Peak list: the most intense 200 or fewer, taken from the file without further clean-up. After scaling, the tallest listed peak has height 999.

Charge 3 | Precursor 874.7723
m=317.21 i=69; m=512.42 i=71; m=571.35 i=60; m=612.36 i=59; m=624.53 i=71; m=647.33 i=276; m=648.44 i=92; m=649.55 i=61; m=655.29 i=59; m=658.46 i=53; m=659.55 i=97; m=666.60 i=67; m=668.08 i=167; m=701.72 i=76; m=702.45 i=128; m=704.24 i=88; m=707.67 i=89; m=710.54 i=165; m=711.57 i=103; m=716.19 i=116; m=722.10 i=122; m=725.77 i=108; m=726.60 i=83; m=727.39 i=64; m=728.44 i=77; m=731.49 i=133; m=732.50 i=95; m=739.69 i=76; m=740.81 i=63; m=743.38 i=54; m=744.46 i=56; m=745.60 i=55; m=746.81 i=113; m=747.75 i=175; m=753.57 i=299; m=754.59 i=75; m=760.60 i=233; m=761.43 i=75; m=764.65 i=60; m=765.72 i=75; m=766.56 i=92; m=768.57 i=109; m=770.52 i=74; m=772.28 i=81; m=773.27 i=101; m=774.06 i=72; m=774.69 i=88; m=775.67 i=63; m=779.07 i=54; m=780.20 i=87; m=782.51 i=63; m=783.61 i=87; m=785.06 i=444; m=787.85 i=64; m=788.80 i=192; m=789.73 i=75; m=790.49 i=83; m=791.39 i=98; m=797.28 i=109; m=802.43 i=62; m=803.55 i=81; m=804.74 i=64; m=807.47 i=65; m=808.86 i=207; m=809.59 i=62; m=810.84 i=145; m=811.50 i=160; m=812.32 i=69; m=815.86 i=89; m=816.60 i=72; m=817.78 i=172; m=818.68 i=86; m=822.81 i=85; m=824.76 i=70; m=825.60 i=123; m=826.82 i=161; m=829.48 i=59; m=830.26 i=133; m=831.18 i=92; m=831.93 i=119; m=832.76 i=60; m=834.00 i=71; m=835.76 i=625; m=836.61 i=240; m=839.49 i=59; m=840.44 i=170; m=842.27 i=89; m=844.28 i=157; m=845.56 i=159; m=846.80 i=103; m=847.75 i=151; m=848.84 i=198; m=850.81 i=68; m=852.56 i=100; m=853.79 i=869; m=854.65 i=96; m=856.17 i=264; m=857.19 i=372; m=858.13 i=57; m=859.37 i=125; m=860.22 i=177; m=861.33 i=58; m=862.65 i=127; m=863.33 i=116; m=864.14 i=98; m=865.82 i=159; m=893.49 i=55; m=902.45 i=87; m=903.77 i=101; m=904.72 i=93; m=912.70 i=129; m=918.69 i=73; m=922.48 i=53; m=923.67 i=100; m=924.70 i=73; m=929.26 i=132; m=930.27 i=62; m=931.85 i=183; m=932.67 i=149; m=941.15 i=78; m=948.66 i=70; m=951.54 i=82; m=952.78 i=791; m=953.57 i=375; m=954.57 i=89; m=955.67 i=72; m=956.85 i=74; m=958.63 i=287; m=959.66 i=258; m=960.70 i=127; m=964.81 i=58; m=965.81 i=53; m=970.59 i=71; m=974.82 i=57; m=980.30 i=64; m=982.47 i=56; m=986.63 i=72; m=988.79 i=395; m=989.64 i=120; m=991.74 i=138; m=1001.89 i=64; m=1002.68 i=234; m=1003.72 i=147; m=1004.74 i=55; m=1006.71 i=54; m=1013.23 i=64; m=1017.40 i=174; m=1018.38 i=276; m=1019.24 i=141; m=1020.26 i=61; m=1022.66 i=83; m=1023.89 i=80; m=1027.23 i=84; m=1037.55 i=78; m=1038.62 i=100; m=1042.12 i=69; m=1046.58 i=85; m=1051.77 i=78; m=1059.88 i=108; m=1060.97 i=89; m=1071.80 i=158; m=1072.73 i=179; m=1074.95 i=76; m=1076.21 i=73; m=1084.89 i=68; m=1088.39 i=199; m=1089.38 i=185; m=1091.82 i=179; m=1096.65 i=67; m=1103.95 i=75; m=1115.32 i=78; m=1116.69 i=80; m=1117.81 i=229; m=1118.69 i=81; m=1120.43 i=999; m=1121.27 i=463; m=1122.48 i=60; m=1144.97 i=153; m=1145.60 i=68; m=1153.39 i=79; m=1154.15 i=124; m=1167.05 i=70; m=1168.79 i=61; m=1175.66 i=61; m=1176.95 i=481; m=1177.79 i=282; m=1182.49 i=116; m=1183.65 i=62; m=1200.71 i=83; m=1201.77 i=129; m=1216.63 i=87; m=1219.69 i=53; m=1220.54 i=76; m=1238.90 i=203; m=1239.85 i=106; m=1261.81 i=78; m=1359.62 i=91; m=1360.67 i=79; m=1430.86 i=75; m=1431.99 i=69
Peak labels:
| m/z | ion |
|---|---|
| 647.33 | y_7 |
| 760.60 | y_8 +L |
| 1002.68 | y_10 +EL |
| 1117.81 | y_11 +D |
| 1216.63 | y_12 +V |
| 835.76 | y_16++ |
| 952.78 | y_18++ +PH |
| 1018.38 | y_19++ +M |
| 1091.82 | y_20++ +M(ox) |
| 1120.43 | y_21++ +G |
| 1176.95 | y_22++ +L |
| 785.06 | y_22+++ |
| 816.60 | b_8 |
| 704.24 | b_13++ |
| 753.57 | b_14++ +V |
| 988.79 | b_18++ |
| 1017.40 | b_19++ +G |
| 1182.49 | b_23++ |
| 1238.90 | b_24++ +L |
| 648.44 | y_7 13C |
| 761.43 | y_8 13C |
| 1003.72 | y_10 13C |
| 1118.69 | y_11 13C |
ID: GNVLGM(ox)MPHPERAVDELLGSADGLK
Conf.: fair, 75%
Not ruled out: GNVLGMM(ox)PHPERAVDELLGSADGLK [speculative, 25%]
The site of the modification is ambiguous.
Species: Bacillus subtilis
Neutral mass: 2621.295 Da

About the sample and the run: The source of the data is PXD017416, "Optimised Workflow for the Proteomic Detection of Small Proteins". Source species: Bacillus subtilis subsp. subtilis str. 168. Conditions of this sample: strain: 168 trp+; material: cells (intracellular proteins); extract: Lys-C digest; method: LTQ Orbitrap Elite, CID. The peptide ions were fragmented by CID. MS2 resolution: low (0.5 m/z tolerance).